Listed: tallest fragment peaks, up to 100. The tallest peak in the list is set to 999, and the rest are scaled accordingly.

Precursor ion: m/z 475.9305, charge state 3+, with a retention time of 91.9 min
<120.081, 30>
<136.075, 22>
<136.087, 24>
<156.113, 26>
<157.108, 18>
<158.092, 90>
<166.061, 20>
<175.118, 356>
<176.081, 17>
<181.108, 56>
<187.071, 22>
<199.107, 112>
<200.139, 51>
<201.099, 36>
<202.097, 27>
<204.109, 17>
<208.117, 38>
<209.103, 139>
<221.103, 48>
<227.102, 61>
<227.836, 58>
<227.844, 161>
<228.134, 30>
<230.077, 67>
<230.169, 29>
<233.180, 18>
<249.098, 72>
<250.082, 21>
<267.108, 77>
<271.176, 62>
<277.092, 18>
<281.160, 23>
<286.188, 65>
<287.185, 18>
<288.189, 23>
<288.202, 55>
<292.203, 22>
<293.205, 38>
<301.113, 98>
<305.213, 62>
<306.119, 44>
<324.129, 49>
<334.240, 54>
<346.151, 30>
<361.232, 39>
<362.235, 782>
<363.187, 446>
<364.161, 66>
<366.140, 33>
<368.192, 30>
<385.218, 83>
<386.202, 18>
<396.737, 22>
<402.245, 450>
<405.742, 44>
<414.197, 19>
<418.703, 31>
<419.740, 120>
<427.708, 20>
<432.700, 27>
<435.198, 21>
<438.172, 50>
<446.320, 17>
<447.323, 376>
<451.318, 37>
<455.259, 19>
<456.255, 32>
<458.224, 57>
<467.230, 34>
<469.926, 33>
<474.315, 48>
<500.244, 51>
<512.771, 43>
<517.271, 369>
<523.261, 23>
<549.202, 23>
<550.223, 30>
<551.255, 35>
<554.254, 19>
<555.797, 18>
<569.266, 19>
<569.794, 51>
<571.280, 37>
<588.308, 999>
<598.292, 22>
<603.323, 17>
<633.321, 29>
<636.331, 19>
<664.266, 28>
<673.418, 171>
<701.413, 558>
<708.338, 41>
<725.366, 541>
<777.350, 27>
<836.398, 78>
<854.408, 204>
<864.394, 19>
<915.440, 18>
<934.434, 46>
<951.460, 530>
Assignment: (tmtpro)-GIPEHADNLR
Est. probability: 99%
Mass error: +0.0 ppm
Share of listed intensity explained: 84%
Backbone bonds with an ion: 9 of 9
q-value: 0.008
Order not shown by the fragments: none
Annotated peaks:
- 175.118: y1
- 288.202: y2
- 402.245: y3
- 517.271: y4
- 588.308: y5
- 725.366: y6
- 363.187: y6²⁺
- 854.408: y7
- 427.708: y7²⁺
- 951.460: y8
- 362.235: b1
- 701.413: b4
- 419.740: b5²⁺
- 455.259: b6²⁺
- 512.771: b7²⁺
- 569.794: b8²⁺
- 157.108: y1-H2O
- 158.092: y1-NH3
- 271.176: y2-NH3
- 385.218: y3-NH3
- 500.244: y4-NH3
- 571.280: y5-NH3
- 708.338: y6-NH3
- 836.398: y7-H2O
- 418.703: y7-H2O²⁺
- 934.434: y8-NH3
- 467.230: y8-H2O²⁺
- 334.240: a1
- 447.323: a2
- 673.418: a4
- 469.926: p-H2O³⁺
- 181.108: HA-CO internal
- 187.071: AD internal
- 199.107: PE-CO internal
- 200.139: NL-CO internal
- 209.103: HA internal
- 227.102: PE internal
- 228.134: NL internal
- 230.077: DN internal
- 249.098: EH-H2O internal
- 267.108: EH internal
- 301.113: ADN internal
- 324.129: HAD internal
- 346.151: PEH-H2O internal
- 364.161: PEH internal
- 414.197: ADNL internal
- 435.198: PEHA internal
- 438.172: HADN internal
- 550.223: PEHAD internal
- 664.266: PEHADN internal
- 305.213: intact tag

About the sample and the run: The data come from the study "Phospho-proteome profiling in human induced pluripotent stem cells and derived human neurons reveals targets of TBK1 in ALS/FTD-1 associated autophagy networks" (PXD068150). Sample from Homo sapiens. Sample details: method: TMTpro 18-plex, Orbitrap HCD MS2. Enzymatic digestion was performed using trypsin. Fragmented using HCD.